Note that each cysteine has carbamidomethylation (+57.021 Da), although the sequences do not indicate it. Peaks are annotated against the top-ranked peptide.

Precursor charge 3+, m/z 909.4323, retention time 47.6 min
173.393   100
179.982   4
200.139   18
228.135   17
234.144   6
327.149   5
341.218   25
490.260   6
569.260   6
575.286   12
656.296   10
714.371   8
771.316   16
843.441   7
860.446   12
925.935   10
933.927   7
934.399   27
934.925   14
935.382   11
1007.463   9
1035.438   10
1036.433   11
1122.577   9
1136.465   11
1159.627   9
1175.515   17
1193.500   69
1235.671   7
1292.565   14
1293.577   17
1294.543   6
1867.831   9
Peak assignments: a2 at 200.139, b2 at 228.135, y2 at 234.144, b3 at 341.218, y5 at 569.260, internal-PFTTQ at 575.286, y6 at 656.296, y7 at 771.316, b8-NH3 at 843.441, b8 at 860.446, y17++ at 933.927, y18++ at 1007.463, y9 at 1035.438, y9 M+1 at 1036.433, y10 at 1136.465, y11 at 1193.500, y12 at 1292.565, y12 M+1 at 1293.577
Suggested sequence: NLLSADVFPFTTQVGTTYDSGDYSK (confidence 0.99)
Modified residues: none; Formula: C122H180N28O43; Theoretical neutral mass: 2725.2759 Da; Intensity explained: 53%; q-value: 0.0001; Source protein: Carbon monoxide dehydrogenase large chain (cutL4, A0A0D8FQ56); Residues: 391-415; Taxon: Ferrimicrobium acidiphilum; Precursor neutral mass: 2725.275 Da; Residues the ladder does not order: N1-L2, S4-V7, P9-Q13, T17-Y18, G21-Y23, S24-K25

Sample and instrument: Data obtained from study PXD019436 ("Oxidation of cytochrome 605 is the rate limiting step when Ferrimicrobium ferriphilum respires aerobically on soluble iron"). The sample analysed here came from Ferrimicrobium acidiphilum DSM 19497. Experimental condition: run type: fraction series; strain: DSM 19497; material: cells; fraction: basic reverse phase fraction 02. The enzyme used for digestion was trypsin. Fragmentation was carried out by HCD, with Orbitrap Fusion as the instrument.